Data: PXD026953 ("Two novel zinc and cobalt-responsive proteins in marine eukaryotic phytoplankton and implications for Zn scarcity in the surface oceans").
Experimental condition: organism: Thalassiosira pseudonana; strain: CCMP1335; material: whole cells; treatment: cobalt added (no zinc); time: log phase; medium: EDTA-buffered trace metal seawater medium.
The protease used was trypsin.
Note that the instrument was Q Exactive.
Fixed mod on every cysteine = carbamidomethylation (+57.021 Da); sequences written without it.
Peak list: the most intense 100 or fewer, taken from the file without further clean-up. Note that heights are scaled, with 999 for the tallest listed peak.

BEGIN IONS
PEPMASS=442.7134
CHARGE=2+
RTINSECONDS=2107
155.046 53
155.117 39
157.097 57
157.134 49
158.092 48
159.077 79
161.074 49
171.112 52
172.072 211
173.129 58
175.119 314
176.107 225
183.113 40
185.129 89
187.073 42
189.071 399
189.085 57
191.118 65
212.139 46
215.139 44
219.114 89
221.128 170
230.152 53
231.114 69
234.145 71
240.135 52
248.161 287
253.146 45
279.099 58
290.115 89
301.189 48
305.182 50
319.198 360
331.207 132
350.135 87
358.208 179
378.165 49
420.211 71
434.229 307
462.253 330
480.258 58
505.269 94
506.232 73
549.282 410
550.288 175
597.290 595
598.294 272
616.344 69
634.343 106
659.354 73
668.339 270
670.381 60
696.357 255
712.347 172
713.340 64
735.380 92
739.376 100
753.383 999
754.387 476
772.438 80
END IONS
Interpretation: MGVYDATK
Probability correct: 99%
Alternatives: none close
Theoretical neutral mass: 883.4110 Da | Mass error: +1.5 ppm | Explained intensity: 50% | Bond coverage: 6 of 7 | Precursor neutral mass: 883.412 Da | Order taken from the database: T7-K8
Ions assigned: y2 (248.161) | y3 (319.198) | y4 (434.229) | y5 (597.290) | y6 (696.357) | y7 (753.383) | b2 (189.071) | y2-H2O (230.152) | y3-H2O (301.189) | y7-H2O (735.380) | a2 (161.074) | int. GV (157.097) | int. DA-CO (159.077) | int. DA (187.073) | int. YD (279.099) | int. YDA (350.135) | int. VYD (378.165) | y5 M+1 (598.294) | y7 M+1 (754.387)